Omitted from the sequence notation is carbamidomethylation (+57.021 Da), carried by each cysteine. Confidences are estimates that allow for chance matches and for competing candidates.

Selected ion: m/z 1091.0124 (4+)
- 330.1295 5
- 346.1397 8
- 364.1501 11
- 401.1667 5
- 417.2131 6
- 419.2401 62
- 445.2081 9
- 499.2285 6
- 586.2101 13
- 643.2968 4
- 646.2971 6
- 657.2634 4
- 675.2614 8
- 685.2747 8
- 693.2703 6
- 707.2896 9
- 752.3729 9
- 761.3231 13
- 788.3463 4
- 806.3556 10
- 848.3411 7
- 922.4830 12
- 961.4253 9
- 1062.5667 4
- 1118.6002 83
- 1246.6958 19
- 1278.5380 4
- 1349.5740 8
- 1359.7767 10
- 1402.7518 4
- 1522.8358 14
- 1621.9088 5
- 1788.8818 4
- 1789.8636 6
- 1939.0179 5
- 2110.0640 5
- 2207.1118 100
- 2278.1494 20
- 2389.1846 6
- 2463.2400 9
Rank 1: EYAVDDLPTWNFDGSSTGQAPGDNSDVYLKPVAVFADPFR
Confidence: fairly confident
Mods: none
Chemical formula: C197H282N48O65
Monoisotopic mass: 4360.0237 Da
Error: -0.7 ppm
Matched intensity: 85%
Bond coverage: 15 of 39
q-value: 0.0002
Assigned peaks: 330.13 -> int. VDD; 346.14 -> b3-H2O; 364.15 -> b3; 401.17 -> int. AVDD; 419.24 -> y3; 445.21 -> b4-H2O; 499.23 -> int. PTWN; 586.21 -> int. PGDNSD; 646.30 -> int. PTWNF; 675.26 -> b6-H2O; 693.27 -> b6; 752.37 -> y6; 761.32 -> int. PTWNFD; 788.35 -> b7-H2O; 806.36 -> b7; 922.48 -> y8; 1118.60 -> y10; 1246.70 -> y11; 1359.78 -> y12; 1522.84 -> y13; 1621.91 -> y14; 2110.06 -> y19; 2207.11 -> y20; 2278.15 -> y21; 2389.18 -> y22-NH3; 2463.24 -> y23

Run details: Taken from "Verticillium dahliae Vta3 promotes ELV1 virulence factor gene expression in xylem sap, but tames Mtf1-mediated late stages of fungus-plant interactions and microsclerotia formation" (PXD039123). Species sampled: Verticillium dahliae JR2. Conditions of this sample: strain: JR2; material: mycelium; medium: potato dextrose medium; time: 5 days growth; extract: GFP-Trap pull-down eluate. Enzymatic digestion was performed using trypsin. Acquisition instrument: Q Exactive HF. The peak lists were processed by MaxQuant, which moves fragments of known charge to their 1+ m/z.